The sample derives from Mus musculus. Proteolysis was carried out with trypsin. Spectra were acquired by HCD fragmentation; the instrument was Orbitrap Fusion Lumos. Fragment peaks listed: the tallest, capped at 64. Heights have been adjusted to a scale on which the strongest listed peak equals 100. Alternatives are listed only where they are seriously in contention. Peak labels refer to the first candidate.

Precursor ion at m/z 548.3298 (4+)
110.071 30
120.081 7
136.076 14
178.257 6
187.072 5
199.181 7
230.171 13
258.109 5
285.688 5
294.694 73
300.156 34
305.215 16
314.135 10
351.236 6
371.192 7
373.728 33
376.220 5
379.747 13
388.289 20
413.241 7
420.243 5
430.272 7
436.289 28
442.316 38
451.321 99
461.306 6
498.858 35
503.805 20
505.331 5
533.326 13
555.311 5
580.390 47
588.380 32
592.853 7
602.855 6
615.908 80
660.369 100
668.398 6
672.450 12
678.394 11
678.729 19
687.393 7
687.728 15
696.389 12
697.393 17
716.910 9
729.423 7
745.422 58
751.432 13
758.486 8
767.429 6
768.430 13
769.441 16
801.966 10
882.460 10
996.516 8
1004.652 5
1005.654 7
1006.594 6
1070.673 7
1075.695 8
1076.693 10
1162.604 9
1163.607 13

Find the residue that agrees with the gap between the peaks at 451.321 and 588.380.
The peaks are 137.059 apart, matching histidine (H) with residue mass 137.059.

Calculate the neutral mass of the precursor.
2189.290 Da. Working: subtract the proton mass 1.00728 from the m/z, then multiply by 4.

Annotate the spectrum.
451.321 -> y1 +K[TMTpro], 588.380 -> y2 +H, 294.694 -> y2^2, 351.236 -> y3^2 +L, 758.486 -> y4 +G, 379.747 -> y4^2, 436.289 -> y5^2 +I, 592.853 -> y8^2 +PTD, 373.728 -> b4^2, 430.272 -> b5^2 +L, 1006.594 -> b6 +F, 503.805 -> b6^2, 602.855 -> b8^2 +PT, 660.369 -> b9^2 +D, 716.910 -> b10^2 +I, 745.422 -> b11^2 +G, 801.966 -> b12^2 +L, 729.423 -> b4-17, 314.135 -> int(PTD), 110.071 -> immonium H, 120.081 -> immonium F, 305.215 -> tag ion

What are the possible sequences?
  [TMTpro]-ARVDLFPTDIGLHK[TMTpro] (0.99)

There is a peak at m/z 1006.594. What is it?
It is b6 at m/z 1006.594: the first 6 residues (ARVDLF), charge 1+.

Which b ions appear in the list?
b4, b5, b6, b8, b9, b10, b11 and b12.

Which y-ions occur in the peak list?
y1, y2, y3, y4, y5 and y8.